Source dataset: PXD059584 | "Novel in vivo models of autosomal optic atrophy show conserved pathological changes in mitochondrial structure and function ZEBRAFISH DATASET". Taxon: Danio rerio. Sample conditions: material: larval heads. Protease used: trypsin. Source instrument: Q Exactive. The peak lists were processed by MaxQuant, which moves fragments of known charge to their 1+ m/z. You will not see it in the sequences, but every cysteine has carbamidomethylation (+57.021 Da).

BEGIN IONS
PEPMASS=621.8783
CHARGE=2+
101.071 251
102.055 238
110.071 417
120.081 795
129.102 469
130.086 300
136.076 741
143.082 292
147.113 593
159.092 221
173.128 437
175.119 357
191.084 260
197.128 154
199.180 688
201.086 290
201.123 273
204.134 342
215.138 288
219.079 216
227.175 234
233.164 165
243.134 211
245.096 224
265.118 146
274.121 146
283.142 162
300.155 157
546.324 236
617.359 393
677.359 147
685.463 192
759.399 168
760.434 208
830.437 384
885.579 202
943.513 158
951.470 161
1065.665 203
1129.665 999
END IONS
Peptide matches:
#1 LPM[+15.9949]SIIIVGVGK, good
Theoretical neutral mass: 1241.7417 Da; Share of listed intensity explained: 26%; Cleavages seen: 5 of 11; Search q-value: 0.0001; Source protein: Copine-3 (cpne3, F1Q9D2); Position in protein: 446-457; Species: Danio rerio; Precursor neutral mass: 1241.742 Da; Order not fixed by the main ion series: P2-M3, S4-I5, I6-V10
Peak labels:
- y1-H2O, 129.10
- y1-NH3, 130.09
- y1, 147.11
- y2, 204.13
- y7, 685.46
- y9, 885.58
- y11-CH4SO, 1065.67
- y11, 1129.67